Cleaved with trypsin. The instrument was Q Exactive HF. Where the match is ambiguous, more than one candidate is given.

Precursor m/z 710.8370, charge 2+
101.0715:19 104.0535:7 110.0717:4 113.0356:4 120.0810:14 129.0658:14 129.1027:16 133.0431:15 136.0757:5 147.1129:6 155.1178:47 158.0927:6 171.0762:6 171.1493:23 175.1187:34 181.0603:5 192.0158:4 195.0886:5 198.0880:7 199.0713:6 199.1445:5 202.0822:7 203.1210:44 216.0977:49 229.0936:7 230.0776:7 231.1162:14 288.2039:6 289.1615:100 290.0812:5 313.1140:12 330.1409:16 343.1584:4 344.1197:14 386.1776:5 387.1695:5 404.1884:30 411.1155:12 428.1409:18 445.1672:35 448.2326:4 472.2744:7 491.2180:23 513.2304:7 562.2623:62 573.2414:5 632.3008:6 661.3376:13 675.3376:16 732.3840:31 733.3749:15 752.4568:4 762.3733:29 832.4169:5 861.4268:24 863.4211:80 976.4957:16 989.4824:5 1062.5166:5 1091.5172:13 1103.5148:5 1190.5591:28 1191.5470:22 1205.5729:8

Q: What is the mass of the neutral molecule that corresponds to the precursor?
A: First m/z − 1.00728, then × 2: 1419.659 Da.

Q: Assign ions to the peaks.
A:
175.12,y1
288.20,y2
448.23,y3
661.34,y5
732.38,y6
861.43,y7
989.48,y8
1103.51,y9
1190.56,y10
231.12,b2
158.09,y1-NH3
203.12,a2
330.14,internal SNQ
101.07,immonium Q
104.05,immonium M
133.04,immonium C(cam)

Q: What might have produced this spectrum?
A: VMSNQEAVNC(+57.02)IR
Probability: 99%
Runners-up: none close

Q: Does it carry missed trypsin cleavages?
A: Count: 0.

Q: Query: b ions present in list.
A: b2.

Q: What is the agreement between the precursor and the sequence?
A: The m/z should be 710.8372 in theory, so the error is -0.3 ppm.

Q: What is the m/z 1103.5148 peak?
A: m/z 1103.5148, ion y9, the last 9 residues (NQEAVNCIR), charge 1+.